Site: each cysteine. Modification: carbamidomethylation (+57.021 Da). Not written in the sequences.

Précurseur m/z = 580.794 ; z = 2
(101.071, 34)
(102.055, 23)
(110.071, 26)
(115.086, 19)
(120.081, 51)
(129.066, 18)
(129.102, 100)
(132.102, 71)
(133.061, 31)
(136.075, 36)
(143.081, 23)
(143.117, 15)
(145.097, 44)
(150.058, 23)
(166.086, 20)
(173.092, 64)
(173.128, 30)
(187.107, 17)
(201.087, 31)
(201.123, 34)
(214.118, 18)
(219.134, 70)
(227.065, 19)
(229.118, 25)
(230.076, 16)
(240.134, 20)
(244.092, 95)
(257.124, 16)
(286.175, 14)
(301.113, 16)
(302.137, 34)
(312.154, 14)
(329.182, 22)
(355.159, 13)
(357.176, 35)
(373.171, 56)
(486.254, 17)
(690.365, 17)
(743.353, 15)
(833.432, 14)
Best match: TAEAIAEGAQSL
Reliability: firm
Mods: none
Monoisotopic mass: 1159.5721 Da
Matched intensity: 41%
Backbone bonds with an ion: 7 of 11
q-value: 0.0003
Protein match: Ubiquinone biosynthesis protein COQ9, mitochondrial (COQ9, O75208)
Organism: Homo sapiens
Measured neutral mass: 1159.573 Da
Order taken from the database: T1-A2, A6-G8, A9-Q10
Labelled peaks: 132.102 y1 +L, 219.134 y2 +S, 173.092 b2 +TA, 302.137 b3 +E, 373.171 b4 +A, 486.254 b5 +I, 743.353 b8 +AEG, 201.123 y2-18, 329.182 y3-18, 355.159 b4-18, 145.097 a2, 257.124 internal-GAQ, 101.071 Q immonium, 102.055 E immonium

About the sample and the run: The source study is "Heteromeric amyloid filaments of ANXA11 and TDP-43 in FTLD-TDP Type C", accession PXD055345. Sample species: Homo sapiens. Digestion was done with chymotrypsin. Precursors were fragmented using HCD; instrument: Q Exactive Plus.